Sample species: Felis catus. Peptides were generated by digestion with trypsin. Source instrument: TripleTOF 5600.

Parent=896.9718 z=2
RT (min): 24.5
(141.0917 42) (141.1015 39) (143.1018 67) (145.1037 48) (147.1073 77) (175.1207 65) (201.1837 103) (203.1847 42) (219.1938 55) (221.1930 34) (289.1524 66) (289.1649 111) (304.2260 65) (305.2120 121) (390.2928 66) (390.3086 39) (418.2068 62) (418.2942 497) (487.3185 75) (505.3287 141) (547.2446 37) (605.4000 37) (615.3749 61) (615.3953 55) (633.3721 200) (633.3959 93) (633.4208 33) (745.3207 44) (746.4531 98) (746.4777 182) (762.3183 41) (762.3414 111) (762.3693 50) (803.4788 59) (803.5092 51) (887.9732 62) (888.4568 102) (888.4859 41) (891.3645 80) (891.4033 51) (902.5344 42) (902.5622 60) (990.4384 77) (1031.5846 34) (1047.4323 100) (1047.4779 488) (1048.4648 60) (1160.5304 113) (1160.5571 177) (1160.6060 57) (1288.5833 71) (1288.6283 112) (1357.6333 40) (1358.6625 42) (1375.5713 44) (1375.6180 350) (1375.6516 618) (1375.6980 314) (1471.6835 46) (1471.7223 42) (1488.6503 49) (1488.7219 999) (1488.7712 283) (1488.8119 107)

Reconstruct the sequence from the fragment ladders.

For precursor m/z 896.9718 and charge 2+: neutral mass 1791.929 Da.

Take water plus a proton (19.018) as the start and read the y series from the C-terminus:
y1 175.1207: +156.1029 = R
y2 289.1649: +114.0442 = N
y3 418.2068: +129.0419 = E
y4 547.2446: +129.0378 = E
y6 762.3414: +215.0968 = tentatively N + T, or Q + S, order unknown
y7 891.3645: +129.0231 = E
y8 990.4384: +99.0739 = V
y9 1047.4779: +57.0395 = G
y10 1160.5571: +113.0792 = L/I
y11 1288.6283: +128.0712 = Q
y12 1375.6516: +87.0233 = S
How far from the last y ion to MH+? 417.28 = L/I with the terminal +304.21

b series from the N-terminal end, starting value H+ (1.007):
b1 418.2942: +417.2869 = L/I with the terminal +304.21
b2 505.3287: +87.0345 = S
b3 633.3959: +128.0672 = Q
b4 746.4777: +113.0818 = L/I
b? 902.5622: +156.0845 = tentatively R, or G + V, order unknown

Reading, N- to C-terminus: (+304.21)-LSQLGVE(215.0968 Da)EENR (unresolved stretches are given as masses). L is written for L/I.

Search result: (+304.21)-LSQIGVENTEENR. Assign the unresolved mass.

The gap of 215.0968 is NT, calculated 215.091.
Total: 1791.927 Da calculated, 1791.929 Da from the precursor.

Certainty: 0.99
Fragment annotation: 175.1207 -> y1; 289.1649 -> y2; 305.2120 -> whole tag; 390.3086 -> a1; 418.2068 -> y3; 418.2942 -> b1; 487.3185 -> b2-H2O; 505.3287 -> b2; 547.2446 -> y4; 605.4000 -> a3; 615.3749 -> b3-H2O; 633.3959 -> b3; 745.3207 -> y6-NH3; 746.4777 -> b4; 762.3414 -> y6; 803.4788 -> b5; 887.9732 -> precursor-H2O²⁺; 888.4568 -> precursor-NH3²⁺; 891.3645 -> y7; 902.5622 -> b6; 990.4384 -> y8; 1031.5846 -> b7; 1047.4779 -> y9; 1160.5571 -> y10; 1288.6283 -> y11; 1357.6333 -> y12-H2O; 1375.6516 -> y12